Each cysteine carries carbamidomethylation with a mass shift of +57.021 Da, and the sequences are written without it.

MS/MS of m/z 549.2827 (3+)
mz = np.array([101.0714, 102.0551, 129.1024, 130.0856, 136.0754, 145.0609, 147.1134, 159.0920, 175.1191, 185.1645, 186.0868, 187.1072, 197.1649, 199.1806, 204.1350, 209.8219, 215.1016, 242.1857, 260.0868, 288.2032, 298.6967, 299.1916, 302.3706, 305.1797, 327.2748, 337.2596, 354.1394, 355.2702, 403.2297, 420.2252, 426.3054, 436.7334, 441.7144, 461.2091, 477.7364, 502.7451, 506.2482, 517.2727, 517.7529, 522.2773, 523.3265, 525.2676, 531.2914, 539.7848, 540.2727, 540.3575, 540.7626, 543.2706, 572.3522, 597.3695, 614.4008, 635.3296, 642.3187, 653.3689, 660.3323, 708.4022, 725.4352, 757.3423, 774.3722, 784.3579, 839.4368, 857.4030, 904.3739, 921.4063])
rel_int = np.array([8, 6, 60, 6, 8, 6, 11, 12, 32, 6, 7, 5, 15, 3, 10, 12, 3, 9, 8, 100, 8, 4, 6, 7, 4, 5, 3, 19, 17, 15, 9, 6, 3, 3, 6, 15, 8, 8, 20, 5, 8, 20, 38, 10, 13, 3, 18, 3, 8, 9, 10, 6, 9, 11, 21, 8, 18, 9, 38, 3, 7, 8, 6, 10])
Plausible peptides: {"KILANGQM[+15.9949]NEQDIR": "firm, 99%"}
Theoretical neutral mass: 1644.8254 Da; Mass error: +0.6 ppm; Matched intensity: 52%; Protein match: Dual specificity mitogen-activated protein kinase kinase 5 (MAP2K5, Q13163); Position in protein: 154-167; Protein's organism: Homo sapiens
Ions assigned: 288.2032 -> y2+, 531.2914 -> y4+, 774.3722 -> y6+, 175.1191 -> y1+, 660.3323 -> y5+, 355.2702 -> b3+, 725.4352 -> b7+, 403.2297 -> y3+, 921.4063 -> y7+, 757.3423 -> y6-NH3+, 597.3695 -> b6+, 426.3054 -> b4+, 642.3187 -> y5-H2O+, 242.1857 -> b2+, 523.3265 -> b5-NH3+, 708.4022 -> b7-NH3+, 101.0714 -> imm(Q), 186.0868 -> int AN, 436.7334 -> b8++, 102.0551 -> imm(E), 904.3739 -> y7-NH3+, 337.2596 -> b3-H2O+, 299.1916 -> b6++, 327.2748 -> a3+, 461.2091 -> y7++, 543.2706 -> precursor-H2O+++, 540.3575 -> b5+
Apparently also in the isolation window: SGDWKGYTGK (2+), giving 145.0609 -> b2+, 147.1134 -> y1+, 204.1350 -> y2+, 260.0868 -> b3+, 305.1797 -> y3+, 525.2676 -> y5+, 839.4368 -> y7+

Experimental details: Derived from Homo sapiens. Conditions of this sample: material: cultured breast cancer cells; fraction: 01. The digestion used trypsin. Method used for fragmentation: HCD.